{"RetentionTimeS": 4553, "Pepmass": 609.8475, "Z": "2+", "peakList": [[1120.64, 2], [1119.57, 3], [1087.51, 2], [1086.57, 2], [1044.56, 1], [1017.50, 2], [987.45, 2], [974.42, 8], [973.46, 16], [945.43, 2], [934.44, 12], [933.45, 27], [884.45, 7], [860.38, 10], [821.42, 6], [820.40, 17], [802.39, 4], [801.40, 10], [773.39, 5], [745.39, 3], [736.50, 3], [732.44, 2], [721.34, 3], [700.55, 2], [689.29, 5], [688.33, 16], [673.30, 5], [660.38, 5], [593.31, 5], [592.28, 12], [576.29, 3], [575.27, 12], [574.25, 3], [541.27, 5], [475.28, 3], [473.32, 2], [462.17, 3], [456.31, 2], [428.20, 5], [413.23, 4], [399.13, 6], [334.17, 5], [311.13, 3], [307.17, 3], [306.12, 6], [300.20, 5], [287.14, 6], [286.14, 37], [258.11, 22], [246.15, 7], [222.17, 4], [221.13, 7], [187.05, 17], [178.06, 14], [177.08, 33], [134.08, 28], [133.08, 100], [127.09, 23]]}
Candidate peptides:
* VWIFKGEILGG, probability 99%
Modifications: none; Elemental formula: C60H91N13O14; Error: -0.3 ppm; Explained intensity: 49%; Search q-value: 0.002; Neutral mass: 1217.680 Da; Cleavage: one end was not made by the enzyme
Interpreted peaks: 133.08: y2 | 246.15: y3 | 258.11: a2 | 286.14: b2 | 399.13: b3 | 673.30: y7 | 820.40: y8 | 821.42: y8 13C | 860.38: b7 | 933.45: y9 | 934.44: y9 13C | 973.46: b8 | 974.42: b8 13C | 1086.57: b9 | 1119.57: y10 | 1120.64: y10 13C

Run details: The proteins were cleaved with trypsin. Instrument and fragmentation method: Orbitrap Fusion, HCD. Low-resolution MS/MS; allow 0.5 m/z on fragment masses.